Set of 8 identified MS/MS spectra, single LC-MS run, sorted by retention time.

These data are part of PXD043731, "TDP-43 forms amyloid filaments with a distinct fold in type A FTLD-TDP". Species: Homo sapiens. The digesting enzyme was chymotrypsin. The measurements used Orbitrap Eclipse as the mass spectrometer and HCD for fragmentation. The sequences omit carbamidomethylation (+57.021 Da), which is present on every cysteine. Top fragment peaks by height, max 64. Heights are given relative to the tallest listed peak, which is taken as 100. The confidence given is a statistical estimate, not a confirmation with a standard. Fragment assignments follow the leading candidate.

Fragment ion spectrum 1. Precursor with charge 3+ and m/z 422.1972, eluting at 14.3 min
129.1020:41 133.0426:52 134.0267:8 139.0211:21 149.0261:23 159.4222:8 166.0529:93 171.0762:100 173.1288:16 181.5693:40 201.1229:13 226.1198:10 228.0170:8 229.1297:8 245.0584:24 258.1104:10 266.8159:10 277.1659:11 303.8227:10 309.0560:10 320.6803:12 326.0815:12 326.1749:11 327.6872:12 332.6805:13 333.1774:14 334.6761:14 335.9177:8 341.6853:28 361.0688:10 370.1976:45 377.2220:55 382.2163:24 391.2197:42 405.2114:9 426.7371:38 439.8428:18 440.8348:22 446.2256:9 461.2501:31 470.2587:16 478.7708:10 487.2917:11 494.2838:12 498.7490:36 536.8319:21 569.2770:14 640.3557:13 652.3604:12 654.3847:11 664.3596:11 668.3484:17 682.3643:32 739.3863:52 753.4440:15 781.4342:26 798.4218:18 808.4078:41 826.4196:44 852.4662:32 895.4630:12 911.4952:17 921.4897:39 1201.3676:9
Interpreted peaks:
y(1) +M(ox): 166.0529
y(2) +C: 326.0815
b(2) +IS: 201.1229
b(4) +HR: 494.2838
b(6) +ST: 682.3643
b(6)++: 341.6853
b(7) +V: 781.4342
b(7)++: 391.2197
b(8) +A: 852.4662
b(8)++: 426.7371
b(9)++ +S: 470.2587
b(6)-H2O: 664.3596
b(6)-H2O++: 332.6805
b(6)-NH3++: 333.1774
b(7)-H2O++: 382.2163
b(9)-H2O: 921.4897
b(9)-H2O++: 461.2501
a(2): 173.1288
immonium C(cam): 133.0426
Best hit: ISHRSTVASCM(ox), 99%
Calculated mass: 1263.5700 Da
Precursor error: -0.2 ppm
Intensity explained: 37%
Bonds covered: 7 of 10
Taxon: Homo sapiens
Precursor neutral mass: 1263.570 Da

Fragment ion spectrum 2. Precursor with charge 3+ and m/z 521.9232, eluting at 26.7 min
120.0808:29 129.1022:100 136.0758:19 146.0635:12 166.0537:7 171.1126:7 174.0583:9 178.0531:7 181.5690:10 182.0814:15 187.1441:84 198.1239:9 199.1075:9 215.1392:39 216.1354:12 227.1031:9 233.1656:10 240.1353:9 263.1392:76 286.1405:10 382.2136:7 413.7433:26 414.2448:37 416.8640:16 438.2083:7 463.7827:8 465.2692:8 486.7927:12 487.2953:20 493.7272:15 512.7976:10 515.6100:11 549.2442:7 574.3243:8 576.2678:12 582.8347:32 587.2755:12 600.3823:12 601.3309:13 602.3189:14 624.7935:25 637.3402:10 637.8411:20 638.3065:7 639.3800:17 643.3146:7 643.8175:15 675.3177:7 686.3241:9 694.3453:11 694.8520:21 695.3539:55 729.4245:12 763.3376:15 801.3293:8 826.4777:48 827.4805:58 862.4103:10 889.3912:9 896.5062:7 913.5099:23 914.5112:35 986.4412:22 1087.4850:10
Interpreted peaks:
y(2) +PF: 263.1392
y(11)++: 576.2678
y(12)++ +P: 624.7935
y(12)+++: 416.8640
y(13)++ +T: 675.3177
b(2) +TL: 215.1392
b(12)++: 587.2755
a(2): 187.1441
int. HDGK: 438.2083
int. PGGHAE: 549.2442
immonium F: 120.0808
Best hit: TLTPGGHAEHDGKPF, 85%; anything else, 15%
Calculated mass: 1562.7478 Da
Precursor error: +0.0 ppm
Intensity explained: 26%
Bonds covered: 5 of 14
Taxon: Homo sapiens
Precursor neutral mass: 1562.748 Da

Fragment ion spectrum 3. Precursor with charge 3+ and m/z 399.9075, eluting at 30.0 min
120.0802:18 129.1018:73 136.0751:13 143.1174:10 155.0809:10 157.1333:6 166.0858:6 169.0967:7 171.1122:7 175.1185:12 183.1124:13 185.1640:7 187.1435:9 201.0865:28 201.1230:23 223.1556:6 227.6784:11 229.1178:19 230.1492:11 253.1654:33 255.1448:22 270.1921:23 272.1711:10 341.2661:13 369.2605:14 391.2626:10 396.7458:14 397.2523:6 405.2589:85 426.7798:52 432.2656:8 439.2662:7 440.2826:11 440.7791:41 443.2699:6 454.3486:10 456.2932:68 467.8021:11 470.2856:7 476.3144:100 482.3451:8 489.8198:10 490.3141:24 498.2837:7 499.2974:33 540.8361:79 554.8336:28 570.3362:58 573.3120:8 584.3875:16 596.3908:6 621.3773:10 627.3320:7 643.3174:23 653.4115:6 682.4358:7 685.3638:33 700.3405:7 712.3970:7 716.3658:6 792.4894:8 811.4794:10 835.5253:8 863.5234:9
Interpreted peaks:
y(7): 716.3658
b(2) +IR: 270.1921
b(3) +V: 369.2605
b(4) +I: 482.3451
b(5) +N: 596.3908
b(6) +G: 653.4115
b(7)++ +R: 405.2589
b(8)++ +A: 440.7791
b(9)++ +V: 490.3141
b(10)++ +E: 554.8336
y(2)-H2O: 201.0865
b(2)-NH3: 253.1654
b(7)-NH3: 792.4894
b(7)-NH3++: 396.7458
b(8)-NH3: 863.5234
b(8)-NH3++: 432.2656
a(3): 341.2661
a(4): 454.3486
Best hit: IRVINGRAVEA, 99%
Calculated mass: 1196.6990 Da
Precursor error: +1.4 ppm
Intensity explained: 29%
Bonds covered: 9 of 10
Taxon: Homo sapiens
Precursor neutral mass: 1196.701 Da

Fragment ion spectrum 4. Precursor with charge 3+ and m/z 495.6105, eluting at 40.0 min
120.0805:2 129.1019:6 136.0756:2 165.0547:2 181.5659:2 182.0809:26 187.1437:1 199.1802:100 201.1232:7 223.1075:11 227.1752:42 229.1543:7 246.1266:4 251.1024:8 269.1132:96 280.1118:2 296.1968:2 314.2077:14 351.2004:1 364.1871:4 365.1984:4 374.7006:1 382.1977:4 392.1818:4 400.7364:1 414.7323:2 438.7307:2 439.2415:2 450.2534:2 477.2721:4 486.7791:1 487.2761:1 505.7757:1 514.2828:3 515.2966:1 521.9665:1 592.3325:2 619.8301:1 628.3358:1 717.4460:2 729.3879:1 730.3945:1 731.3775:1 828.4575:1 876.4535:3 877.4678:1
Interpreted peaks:
y(2) +PL: 229.1543
b(5): 592.3325
b(6) +H: 729.3879
b(6)++: 365.1984
b(7) +V: 828.4575
b(7)++: 414.7323
b(8)++ +A: 450.2534
b(9)++ +Q: 514.2828
b(11)++ +LD: 628.3358
b(6) 13C: 730.3945
Best hit: QIRGHHVAQLDPL via the M+1 peak, 90%
Calculated mass: 1482.8055 Da
Intensity explained: 6%
Bonds covered: 6 of 12
Precursor neutral mass: 1483.810 Da (M+1 peak)

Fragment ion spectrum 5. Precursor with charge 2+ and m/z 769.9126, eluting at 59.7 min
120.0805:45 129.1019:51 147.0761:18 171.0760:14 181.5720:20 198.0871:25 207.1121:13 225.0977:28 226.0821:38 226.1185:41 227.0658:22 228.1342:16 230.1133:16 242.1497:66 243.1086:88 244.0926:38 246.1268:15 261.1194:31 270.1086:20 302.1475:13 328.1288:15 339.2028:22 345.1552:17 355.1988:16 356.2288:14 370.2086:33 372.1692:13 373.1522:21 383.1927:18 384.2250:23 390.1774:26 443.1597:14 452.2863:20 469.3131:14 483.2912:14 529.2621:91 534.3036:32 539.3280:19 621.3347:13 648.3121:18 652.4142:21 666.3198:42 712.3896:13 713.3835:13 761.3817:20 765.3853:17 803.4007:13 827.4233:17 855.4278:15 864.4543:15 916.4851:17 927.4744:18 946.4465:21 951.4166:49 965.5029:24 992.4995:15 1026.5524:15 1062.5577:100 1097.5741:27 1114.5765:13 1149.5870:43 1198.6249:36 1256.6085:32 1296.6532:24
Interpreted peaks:
y(2) +QN: 261.1194
y(6): 712.3896
b(2) +LQ: 242.1497
b(3) +Q: 370.2086
b(4) +I: 483.2912
b(6) +TE: 713.3835
b(7) +N: 827.4233
y(2)-H2O: 243.1086
y(2)-NH3: 244.0926
Best hit: LQQITENPQLIQN, 90%
Calculated mass: 1537.8100 Da
Precursor error: +0.4 ppm
Intensity explained: 19%
Bonds covered: 6 of 12
Taxon: Homo sapiens
Precursor neutral mass: 1537.811 Da

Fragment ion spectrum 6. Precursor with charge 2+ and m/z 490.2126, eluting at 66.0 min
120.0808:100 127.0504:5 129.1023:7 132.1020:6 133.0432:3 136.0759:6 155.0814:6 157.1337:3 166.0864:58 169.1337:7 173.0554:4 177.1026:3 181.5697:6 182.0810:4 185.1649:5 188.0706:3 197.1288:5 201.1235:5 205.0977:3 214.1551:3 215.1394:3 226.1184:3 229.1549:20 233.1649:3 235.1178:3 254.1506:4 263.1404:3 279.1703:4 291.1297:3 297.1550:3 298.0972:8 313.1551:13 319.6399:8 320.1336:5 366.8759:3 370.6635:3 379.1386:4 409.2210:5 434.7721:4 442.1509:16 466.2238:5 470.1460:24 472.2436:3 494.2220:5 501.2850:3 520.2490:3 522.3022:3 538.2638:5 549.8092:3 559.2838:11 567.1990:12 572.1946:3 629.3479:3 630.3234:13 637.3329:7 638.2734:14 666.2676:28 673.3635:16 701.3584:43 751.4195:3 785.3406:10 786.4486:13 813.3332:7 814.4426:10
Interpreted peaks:
y(1) +F: 166.0864
y(2) +F: 313.1551
b(2) +GD: 173.0554
b(4) +CH: 470.1460
b(5) +P: 567.1990
b(6) +V: 666.2676
b(7) +F: 813.3332
a(4): 442.1509
a(6): 638.2734
a(7): 785.3406
int. PV-CO: 169.1337
int. PV: 197.1288
int. HP: 235.1178
int. CH: 298.0972
int. CHPV: 494.2220
immonium F: 120.0808
immonium C(cam): 133.0432
Best hit: GDCHPVFF via the M+1 peak, 99%
Calculated mass: 977.4065 Da
Intensity explained: 52%
Bonds covered: 5 of 7
Taxon: Homo sapiens
Precursor neutral mass: 978.411 Da (M+1 peak)

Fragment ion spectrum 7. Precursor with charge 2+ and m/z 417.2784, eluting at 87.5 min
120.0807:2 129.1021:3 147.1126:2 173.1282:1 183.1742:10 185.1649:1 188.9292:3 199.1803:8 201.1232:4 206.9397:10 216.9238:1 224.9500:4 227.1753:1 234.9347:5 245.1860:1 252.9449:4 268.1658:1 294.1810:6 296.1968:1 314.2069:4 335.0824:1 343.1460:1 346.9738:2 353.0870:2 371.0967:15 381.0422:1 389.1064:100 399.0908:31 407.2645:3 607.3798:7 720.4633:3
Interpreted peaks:
y(1) +K: 147.1126
y(2) +F: 294.1810
y(3) +L: 407.2645
y(5) +SI: 607.3798
y(6) +I: 720.4633
b(2) +II: 227.1753
b(3) +S: 314.2069
y(1)-H2O: 129.1021
b(3)-H2O: 296.1968
a(2): 199.1803
immonium F: 120.0807
Best hit: IISILFK, 95%
Calculated mass: 832.5422 Da
Precursor error: +0.0 ppm
Intensity explained: 17%
Bonds covered: 6 of 6
Precursor neutral mass: 832.542 Da

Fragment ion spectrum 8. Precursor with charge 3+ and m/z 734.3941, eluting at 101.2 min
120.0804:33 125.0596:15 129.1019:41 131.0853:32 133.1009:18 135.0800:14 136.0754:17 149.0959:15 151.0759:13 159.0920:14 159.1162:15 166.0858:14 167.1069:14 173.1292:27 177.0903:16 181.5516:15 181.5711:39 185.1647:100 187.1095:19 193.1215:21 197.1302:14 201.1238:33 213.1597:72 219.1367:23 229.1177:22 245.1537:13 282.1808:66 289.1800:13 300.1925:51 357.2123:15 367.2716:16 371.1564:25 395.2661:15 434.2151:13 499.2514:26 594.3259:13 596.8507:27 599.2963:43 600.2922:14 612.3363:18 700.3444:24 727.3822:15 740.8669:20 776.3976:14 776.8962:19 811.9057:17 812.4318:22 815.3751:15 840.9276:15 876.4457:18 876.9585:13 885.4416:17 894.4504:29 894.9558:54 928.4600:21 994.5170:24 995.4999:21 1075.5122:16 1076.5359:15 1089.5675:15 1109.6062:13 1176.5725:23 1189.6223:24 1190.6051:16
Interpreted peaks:
y(1) +F: 166.0858
y(6): 599.2963
y(7) +T: 700.3444
y(8) +D: 815.3751
y(9) +L: 928.4600
y(10) +F: 1075.5122
y(11) +T: 1176.5725
y(17)++: 894.4504
y(19)++ +SL: 994.5170
b(2) +LV: 213.1597
b(3) +S: 300.1925
y(17)-H2O++: 885.4416
b(3)-H2O: 282.1808
b(4)-H2O: 395.2661
a(2): 185.1647
int. PSGE: 371.1564
int. PGHAA: 434.2151
int. PSGEK: 499.2514
int. PSGEKI: 612.3363
immonium F: 120.0804
y(17)++ 13C: 894.9558
Best hit: LVSLPSGEKITFLDTPGHAAF via the M+1 peak, 99%
Calculated mass: 2199.1576 Da
Intensity explained: 46%
Bonds covered: 10 of 20
Taxon: Homo sapiens
Precursor neutral mass: 2200.160 Da (M+1 peak)